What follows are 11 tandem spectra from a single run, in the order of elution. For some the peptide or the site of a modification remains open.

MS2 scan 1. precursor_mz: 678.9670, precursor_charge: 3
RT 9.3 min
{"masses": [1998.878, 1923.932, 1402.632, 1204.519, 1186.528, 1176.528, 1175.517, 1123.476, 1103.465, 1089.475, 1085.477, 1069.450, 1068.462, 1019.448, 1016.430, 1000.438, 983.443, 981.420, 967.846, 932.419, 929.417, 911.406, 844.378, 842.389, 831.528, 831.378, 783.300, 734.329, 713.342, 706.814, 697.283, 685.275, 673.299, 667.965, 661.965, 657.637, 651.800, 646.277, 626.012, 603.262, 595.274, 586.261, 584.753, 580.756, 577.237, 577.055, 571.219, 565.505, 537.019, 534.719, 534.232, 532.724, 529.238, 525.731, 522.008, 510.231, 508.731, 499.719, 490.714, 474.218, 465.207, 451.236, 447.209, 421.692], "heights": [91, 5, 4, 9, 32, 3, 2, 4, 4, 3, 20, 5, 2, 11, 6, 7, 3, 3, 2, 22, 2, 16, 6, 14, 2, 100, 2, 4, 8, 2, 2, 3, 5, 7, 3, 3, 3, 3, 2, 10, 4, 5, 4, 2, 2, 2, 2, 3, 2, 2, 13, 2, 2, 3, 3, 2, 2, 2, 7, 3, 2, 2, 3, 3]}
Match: KEDTPAAESSSTPESANADK 90%
Elemental formula: C81H131N23O38; Protein: AMP-activated protein kinase glycogen-binding domain-containing protein (PDIGIT_LOCUS15635, A0A9W4USU9); Protein positions: 808-827; Species: Periconia digitata; Order taken from the database: K1-T4, P5-A7, E14-A16, N17-K20
Peak assignments: 447.209 is y4; 734.329 is y7; 831.378 is y8; 932.419 is y9; 1019.448 is y10; 510.231 is y10++; 474.218 is b4; 713.342 is b7; 842.389 is b8; 421.692 is b8++; 929.417 is b9; 465.207 is b9++; 1016.430 is b10; 508.731 is b10++; 1103.465 is b11; 1204.519 is b12; 1089.475 is y11-NH3; 1175.517 is y12-H2O; 911.406 is b9-H2O; 499.719 is b10-H2O++; 1085.477 is b11-H2O; 1186.528 is b12-H2O; 706.814 is b14-H2O++; 1176.528 is a12; 673.299 is precursor-NH3+++

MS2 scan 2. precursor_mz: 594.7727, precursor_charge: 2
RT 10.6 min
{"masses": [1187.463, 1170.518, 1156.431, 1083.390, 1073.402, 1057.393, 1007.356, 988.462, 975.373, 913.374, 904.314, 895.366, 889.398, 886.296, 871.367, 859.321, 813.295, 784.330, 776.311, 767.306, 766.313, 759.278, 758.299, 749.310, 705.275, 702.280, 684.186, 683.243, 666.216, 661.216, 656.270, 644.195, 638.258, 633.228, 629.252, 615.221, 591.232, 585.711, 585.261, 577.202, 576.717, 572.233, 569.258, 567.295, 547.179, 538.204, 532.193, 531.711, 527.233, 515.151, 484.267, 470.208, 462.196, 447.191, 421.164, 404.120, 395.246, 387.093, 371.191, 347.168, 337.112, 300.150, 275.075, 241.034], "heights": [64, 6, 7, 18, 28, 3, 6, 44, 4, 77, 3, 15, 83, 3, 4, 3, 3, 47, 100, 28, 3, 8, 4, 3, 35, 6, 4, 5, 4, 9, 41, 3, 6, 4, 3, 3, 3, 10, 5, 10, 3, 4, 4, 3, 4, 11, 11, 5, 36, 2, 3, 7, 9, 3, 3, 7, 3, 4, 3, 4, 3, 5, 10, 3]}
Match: AEVIANEDGDR 99%
Elemental formula: C47H77N15O21; Protein: Uncharacterized protein (PDIGIT_LOCUS10910, A0A9W4UKS9); Protein positions: 33-43; Species: Periconia digitata; Order taken from the database: A1-E2, G9-R11
Peak assignments: 347.168 is y3; 462.196 is y4; 591.232 is y5; 705.275 is y6; 776.311 is y7; 889.398 is y8; 988.462 is y9; 300.150 is b3; 484.267 is b5; 758.299 is y7-H2O; 759.278 is y7-NH3; 871.367 is y8-H2O

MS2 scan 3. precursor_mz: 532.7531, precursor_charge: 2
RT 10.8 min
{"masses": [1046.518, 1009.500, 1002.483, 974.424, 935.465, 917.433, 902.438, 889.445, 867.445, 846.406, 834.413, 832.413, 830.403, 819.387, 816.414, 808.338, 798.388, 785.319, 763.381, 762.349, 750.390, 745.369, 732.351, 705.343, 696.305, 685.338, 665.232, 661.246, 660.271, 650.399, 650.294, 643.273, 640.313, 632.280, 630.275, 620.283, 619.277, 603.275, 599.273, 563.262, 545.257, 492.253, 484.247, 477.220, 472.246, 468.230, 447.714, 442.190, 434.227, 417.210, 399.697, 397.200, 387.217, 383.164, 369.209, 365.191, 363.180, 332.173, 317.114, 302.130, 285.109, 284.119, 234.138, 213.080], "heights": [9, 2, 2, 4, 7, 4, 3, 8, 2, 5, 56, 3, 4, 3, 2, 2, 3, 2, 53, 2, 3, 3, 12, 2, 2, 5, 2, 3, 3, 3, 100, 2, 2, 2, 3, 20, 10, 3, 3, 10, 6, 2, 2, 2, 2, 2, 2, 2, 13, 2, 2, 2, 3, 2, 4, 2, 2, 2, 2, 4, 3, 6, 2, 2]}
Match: ETALSEAESK 99%
Elemental formula: C43H73N11O20; Protein: Uncharacterized protein (PDIGIT_LOCUS7175, A0A9W4UFV2); Protein positions: 1139-1148; Species: Periconia digitata; Order taken from the database: E8-K10
Peak assignments: 363.180 is y3; 434.227 is y4; 563.262 is y5; 650.294 is y6; 763.381 is y7; 834.413 is y8; 935.465 is y9; 468.230 is y9++; 302.130 is b3; 545.257 is y5-H2O; 632.280 is y6-H2O; 745.369 is y7-H2O; 816.414 is y8-H2O; 917.433 is y9-H2O; 284.119 is b3-H2O; 397.200 is b4-H2O; 484.247 is b5-H2O

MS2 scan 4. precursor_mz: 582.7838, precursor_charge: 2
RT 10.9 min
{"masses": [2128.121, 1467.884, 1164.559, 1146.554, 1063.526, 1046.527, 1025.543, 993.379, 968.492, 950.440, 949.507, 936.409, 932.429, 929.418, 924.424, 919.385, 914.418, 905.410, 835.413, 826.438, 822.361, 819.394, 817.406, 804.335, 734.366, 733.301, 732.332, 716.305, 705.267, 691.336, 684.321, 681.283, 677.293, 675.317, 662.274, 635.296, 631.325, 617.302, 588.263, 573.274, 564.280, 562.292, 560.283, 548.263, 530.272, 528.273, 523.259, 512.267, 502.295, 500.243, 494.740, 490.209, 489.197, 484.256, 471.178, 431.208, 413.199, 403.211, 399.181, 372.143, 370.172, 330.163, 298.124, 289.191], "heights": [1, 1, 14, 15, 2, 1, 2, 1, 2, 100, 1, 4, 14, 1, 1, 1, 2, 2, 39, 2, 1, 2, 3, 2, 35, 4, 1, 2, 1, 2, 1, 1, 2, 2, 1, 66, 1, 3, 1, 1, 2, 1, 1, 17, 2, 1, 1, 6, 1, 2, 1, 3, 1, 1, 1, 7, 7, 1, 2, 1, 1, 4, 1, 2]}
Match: TLDTVSGSDAAK 99%
Elemental formula: C47H81N13O21; Protein: Thioredoxin domain-containing protein (PDIGIT_LOCUS5226, A0A9W4U9N6); Protein positions: 91-102; Species: Periconia digitata; Order taken from the database: G7-D9, A10-K12
Peak assignments: 289.191 is y3; 548.263 is y6; 635.296 is y7; 734.366 is y8; 835.413 is y9; 950.440 is y10; 1063.526 is y11; 330.163 is b3; 431.208 is b4; 530.272 is b5; 617.302 is b6; 817.406 is y9-H2O; 932.429 is y10-H2O; 523.259 is y11-H2O++; 413.199 is b4-H2O; 512.267 is b5-H2O; 929.418 is b10-H2O

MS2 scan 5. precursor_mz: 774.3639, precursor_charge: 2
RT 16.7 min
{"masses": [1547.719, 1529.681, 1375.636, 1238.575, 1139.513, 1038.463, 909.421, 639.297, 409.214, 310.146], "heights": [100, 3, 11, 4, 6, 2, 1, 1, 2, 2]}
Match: TAHVTEVDDEYIR 90%
Elemental formula: C66H102N18O25; Protein: Ferric oxidoreductase domain-containing protein (PDIGIT_LOCUS2291, A0A9W4XQR3); Protein positions: 461-473; Species: Periconia digitata; Order taken from the database: T1-A2, V7-R13
Peak assignments: 909.421 is y7; 1038.463 is y8; 1139.513 is y9; 1238.575 is y10; 1375.636 is y11; 310.146 is b3; 409.214 is b4; 639.297 is b6; 1547.719 is precursor

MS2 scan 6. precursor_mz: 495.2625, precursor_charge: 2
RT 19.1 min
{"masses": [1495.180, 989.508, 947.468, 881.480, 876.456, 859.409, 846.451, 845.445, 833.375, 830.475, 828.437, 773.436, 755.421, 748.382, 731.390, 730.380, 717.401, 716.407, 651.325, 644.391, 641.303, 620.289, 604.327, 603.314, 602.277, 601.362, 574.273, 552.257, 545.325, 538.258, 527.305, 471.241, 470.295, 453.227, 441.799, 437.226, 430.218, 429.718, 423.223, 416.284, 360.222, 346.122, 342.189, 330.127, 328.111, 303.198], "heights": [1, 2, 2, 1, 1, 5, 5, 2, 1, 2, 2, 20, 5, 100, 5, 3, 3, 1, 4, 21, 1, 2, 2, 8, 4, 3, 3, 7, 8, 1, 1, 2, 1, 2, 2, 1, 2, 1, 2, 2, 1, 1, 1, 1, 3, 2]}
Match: LQPVEFEK 99%
Elemental formula: C46H72N10O14; Protein: Ubiquitin-activating enzyme E1 1 (PDIGIT_LOCUS1867, A0A9W4U4U1); Protein positions: 823-830; Species: Periconia digitata; Order taken from the database: F6-K8
Peak assignments: 423.223 is y3; 552.257 is y4; 651.325 is y5; 748.382 is y6; 876.456 is y7; 730.380 is y6-H2O; 859.409 is y7-NH3; 429.718 is y7-H2O++; 430.218 is y7-NH3++; 602.277 is internal PVEFE

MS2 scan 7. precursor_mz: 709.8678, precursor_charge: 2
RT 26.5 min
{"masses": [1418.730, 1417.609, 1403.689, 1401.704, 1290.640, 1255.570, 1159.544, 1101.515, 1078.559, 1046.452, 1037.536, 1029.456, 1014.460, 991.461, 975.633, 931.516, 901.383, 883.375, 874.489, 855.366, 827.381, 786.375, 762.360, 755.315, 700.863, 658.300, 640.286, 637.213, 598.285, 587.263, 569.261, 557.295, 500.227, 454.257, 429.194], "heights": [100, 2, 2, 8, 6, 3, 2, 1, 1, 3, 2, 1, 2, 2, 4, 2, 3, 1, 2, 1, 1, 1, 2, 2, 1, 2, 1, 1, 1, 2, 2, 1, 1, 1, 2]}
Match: KPDIATC[Carbamidomethyl]MEILK 90%
Elemental formula: C61H107N15O19S2; Protein: Adenylyl cyclase-associated protein (PDIGIT_LOCUS4332, A0A9W4UAR5); Protein positions: 118-129; Species: Periconia digitata; Order taken from the database: P2-D3, A5-C7, M8-E9, L11-K12
Peak assignments: 1078.559 is y9; 1290.640 is y11; 454.257 is b4; 786.375 is b7; 1046.452 is b9; 1159.544 is b10; 700.863 is precursor-H2O++; 1418.730 is precursor

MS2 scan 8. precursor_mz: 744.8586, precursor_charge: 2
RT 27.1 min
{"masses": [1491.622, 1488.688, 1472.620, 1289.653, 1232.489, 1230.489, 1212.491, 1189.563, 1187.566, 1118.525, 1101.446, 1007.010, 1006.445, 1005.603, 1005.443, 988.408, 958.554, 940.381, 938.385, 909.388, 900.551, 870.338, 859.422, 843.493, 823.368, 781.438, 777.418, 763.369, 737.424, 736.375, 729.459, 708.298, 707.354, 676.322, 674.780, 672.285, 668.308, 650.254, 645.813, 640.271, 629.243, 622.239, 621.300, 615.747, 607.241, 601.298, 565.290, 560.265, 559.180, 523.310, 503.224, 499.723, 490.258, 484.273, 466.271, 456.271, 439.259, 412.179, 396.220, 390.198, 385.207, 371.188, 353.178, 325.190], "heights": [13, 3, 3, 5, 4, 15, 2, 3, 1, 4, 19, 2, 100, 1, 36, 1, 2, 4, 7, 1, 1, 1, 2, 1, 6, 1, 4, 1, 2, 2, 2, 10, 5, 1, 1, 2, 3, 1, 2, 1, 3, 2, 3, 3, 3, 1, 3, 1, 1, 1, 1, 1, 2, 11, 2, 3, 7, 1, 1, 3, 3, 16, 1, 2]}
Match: EAVAIPSISSEDDR 90%
Elemental formula: C61H101N17O26; Protein: Peptidase M20 dimerisation domain-containing protein (PDIGIT_LOCUS6745, A0A9W4XUT8); Protein positions: 123-136; Species: Periconia digitata; Order taken from the database: E1-V3, P6-I8, S9-R14
Peak assignments: 1005.443 is y9; 503.224 is y9++; 1118.525 is y10; 1189.563 is y11; 371.188 is b4; 484.273 is b5; 781.438 is b8; 988.408 is y9-NH3; 353.178 is b4-H2O; 385.207 is internal PSIS

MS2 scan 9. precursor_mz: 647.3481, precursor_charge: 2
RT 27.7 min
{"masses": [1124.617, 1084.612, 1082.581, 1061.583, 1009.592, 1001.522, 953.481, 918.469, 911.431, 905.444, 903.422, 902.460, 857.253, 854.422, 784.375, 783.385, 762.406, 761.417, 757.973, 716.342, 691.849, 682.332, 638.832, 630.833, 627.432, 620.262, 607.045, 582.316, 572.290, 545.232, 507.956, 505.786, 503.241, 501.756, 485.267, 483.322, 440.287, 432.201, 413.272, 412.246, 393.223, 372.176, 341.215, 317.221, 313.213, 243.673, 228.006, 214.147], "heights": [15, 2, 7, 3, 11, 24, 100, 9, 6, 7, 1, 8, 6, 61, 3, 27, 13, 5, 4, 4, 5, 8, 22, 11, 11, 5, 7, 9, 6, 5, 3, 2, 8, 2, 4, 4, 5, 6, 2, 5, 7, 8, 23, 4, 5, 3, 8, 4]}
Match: VAGIVAYDLGTSK 90%
Elemental formula: C58H96N14O19; Protein: Uncharacterized protein (PDIGIT_LOCUS2142, A0A9W4U655); Protein positions: 921-933; Species: Periconia digitata; Order taken from the database: V1-I4, Y7-K13
Peak assignments: 783.385 is y7; 854.422 is y8; 953.481 is y9; 341.215 is b4; 440.287 is b5; 638.832 is precursor-NH3++

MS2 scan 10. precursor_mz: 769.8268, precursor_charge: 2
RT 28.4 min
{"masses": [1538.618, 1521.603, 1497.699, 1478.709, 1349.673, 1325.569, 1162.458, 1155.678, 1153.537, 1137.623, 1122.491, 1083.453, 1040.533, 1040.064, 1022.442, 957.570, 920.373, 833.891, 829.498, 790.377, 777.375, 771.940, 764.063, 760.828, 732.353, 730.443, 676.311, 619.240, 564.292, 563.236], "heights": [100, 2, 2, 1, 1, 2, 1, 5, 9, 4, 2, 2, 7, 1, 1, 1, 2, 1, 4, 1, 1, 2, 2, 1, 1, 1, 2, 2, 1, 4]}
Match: SDDVTDEMLDEAAK 60%
Peak assignments: 777.375 is y7; 1122.491 is y10; 760.828 is precursor-H2O++

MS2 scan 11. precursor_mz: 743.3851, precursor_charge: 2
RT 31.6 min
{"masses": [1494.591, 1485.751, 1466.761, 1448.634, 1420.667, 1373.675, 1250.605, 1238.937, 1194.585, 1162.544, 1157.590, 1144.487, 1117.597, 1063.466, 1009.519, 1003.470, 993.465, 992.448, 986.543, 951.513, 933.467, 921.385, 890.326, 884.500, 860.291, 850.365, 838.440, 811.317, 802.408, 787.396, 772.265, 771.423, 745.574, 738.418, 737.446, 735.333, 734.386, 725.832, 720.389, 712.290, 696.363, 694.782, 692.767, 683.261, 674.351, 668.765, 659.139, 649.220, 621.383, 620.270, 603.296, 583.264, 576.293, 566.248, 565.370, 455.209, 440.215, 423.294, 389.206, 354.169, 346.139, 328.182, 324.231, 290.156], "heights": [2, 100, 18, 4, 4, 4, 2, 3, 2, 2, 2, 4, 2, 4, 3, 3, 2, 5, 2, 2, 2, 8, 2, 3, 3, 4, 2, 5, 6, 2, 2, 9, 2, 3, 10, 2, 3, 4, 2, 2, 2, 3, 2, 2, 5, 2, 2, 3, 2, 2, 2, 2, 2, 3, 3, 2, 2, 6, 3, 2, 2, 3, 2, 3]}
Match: IPLVAAADSFPDGGR 90%
Elemental formula: C66H104N18O21; Protein: adenosine deaminase (PDIGIT_LOCUS1571, A0A9W4XQ46); Protein positions: 190-204; Species: Periconia digitata; Order taken from the database: I1-L3, S9-R15
Peak assignments: 735.333 is y7; 850.365 is y8; 992.448 is y10; 1063.466 is y11; 1162.544 is y12; 324.231 is b3; 423.294 is b4; 565.370 is b6; 734.386 is precursor-H2O++

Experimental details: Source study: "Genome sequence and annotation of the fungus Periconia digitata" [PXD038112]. The sample was obtained from Periconia digitata. The sample: strain: Y3 (CNCM I-4278); material: mycelium. Digestion of the proteins employed trypsin. Which instrument? timsTOF Pro.